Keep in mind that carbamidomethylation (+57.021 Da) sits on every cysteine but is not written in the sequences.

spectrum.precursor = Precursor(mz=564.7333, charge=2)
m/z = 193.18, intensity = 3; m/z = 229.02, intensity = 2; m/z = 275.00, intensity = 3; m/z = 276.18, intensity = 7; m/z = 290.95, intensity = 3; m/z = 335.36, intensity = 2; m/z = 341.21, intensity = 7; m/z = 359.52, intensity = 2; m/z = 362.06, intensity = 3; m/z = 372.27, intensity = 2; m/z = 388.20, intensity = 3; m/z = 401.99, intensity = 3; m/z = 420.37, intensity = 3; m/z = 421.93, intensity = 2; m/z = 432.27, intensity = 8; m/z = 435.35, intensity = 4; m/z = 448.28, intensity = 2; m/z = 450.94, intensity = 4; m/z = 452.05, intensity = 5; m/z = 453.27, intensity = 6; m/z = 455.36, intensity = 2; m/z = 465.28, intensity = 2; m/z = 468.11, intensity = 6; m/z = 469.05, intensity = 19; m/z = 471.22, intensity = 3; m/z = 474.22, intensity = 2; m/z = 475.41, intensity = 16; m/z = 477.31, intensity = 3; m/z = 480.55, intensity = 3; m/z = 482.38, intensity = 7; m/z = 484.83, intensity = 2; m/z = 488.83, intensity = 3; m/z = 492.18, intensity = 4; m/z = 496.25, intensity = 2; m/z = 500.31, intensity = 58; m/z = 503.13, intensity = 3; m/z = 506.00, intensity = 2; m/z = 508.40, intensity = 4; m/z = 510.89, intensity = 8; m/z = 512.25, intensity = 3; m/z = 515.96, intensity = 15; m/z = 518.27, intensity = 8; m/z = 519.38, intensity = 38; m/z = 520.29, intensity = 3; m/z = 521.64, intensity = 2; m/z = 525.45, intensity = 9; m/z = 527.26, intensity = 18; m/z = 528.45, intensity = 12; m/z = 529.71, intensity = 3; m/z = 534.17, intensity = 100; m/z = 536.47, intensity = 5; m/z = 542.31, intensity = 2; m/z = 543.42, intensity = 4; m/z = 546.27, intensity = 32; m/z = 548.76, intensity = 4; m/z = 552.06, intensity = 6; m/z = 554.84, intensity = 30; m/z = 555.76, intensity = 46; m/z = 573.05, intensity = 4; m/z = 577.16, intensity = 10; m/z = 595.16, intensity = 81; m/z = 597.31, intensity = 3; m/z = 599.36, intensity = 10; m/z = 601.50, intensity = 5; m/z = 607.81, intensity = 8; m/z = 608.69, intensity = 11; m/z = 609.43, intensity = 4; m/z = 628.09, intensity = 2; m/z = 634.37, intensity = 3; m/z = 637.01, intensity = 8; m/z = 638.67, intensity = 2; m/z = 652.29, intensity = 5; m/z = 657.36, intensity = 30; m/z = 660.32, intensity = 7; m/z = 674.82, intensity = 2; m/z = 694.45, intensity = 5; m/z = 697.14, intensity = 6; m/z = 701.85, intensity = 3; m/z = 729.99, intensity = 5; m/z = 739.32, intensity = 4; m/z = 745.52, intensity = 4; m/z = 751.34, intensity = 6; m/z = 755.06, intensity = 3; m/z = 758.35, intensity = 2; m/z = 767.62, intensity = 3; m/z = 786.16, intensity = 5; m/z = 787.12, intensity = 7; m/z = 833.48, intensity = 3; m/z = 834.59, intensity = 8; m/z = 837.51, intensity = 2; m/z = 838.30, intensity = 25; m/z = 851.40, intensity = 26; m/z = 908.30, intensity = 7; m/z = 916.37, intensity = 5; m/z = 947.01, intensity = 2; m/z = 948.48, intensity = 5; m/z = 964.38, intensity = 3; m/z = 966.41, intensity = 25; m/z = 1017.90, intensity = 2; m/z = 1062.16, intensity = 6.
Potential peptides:
1. GYGPGYGGEGASG 99%
Elemental formula: C48H65N13O19; Bond coverage: 7 of 12; From protein: Major ampullate spidroin 3C variant 1 (MaSp3C1, A0A8X6USJ2); Protein's organism: Nephila pilipes; Termini: one end was not made by the enzyme; Residues whose order the peaks leave open: G1-Y2, P4-G5, G8-E9, G10-A11, S12-G13
Marked peaks:
534.17 → y7
851.40 → y10
908.30 → y11
432.27 → b5
595.16 → b6
652.29 → b7
838.30 → b9
966.41 → b11
577.16 → b6-H2O
193.18 → a2
555.76 → precursor-H2O²⁺

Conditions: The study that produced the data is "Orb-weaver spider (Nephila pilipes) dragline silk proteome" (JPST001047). Sample origin: Nephila pilipes. Sample details: material: dragline silk. Digestion: trypsin. Analysis was carried out on LTQ Orbitrap. Fragment tolerance: 0.5 m/z.